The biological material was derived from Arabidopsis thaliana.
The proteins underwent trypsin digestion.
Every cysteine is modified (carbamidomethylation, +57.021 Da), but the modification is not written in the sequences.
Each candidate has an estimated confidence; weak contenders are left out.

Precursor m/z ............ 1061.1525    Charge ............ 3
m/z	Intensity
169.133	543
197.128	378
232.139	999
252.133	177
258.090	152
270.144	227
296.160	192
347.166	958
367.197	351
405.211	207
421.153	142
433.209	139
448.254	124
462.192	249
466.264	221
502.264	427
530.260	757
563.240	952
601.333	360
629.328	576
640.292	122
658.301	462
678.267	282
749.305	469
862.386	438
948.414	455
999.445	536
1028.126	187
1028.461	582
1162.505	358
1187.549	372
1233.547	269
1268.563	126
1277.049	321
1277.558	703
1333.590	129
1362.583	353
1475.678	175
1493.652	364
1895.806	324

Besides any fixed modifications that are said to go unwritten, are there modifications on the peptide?
The answer is yes: deamidation on N26.

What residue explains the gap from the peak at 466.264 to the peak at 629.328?
That is a gap of 163.064, so it matches tyrosine (Y) (residue mass 163.063).

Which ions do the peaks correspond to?
232.139 → y2
347.166 → y3
462.192 → y4
563.240 → y5
678.267 → y6
749.305 → y7
862.386 → y8
999.445 → y9
1162.505 → y10
1233.547 → y11
1362.583 → y12
1475.678 → y13
1895.806 → y16
948.414 → y16++
1277.049 → y23++
1028.126 → y28+++
197.128 → b2
466.264 → b5
629.328 → b6
448.254 → b5-H2O
169.133 → a2
601.333 → a6
252.133 → internal PTA-H2O
258.090 → internal PC
270.144 → internal PTA
296.160 → internal PPT
367.197 → internal PPTA
421.153 → internal PCY
433.209 → internal PTAY
530.260 → internal PPTAY
1028.461 → y28+++ isotope
1277.558 → y23++ isotope

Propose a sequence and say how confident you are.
{"VPPTAYPLTGSSDPCYIEAYHLADTN[+0.9840]DGR": 0.99}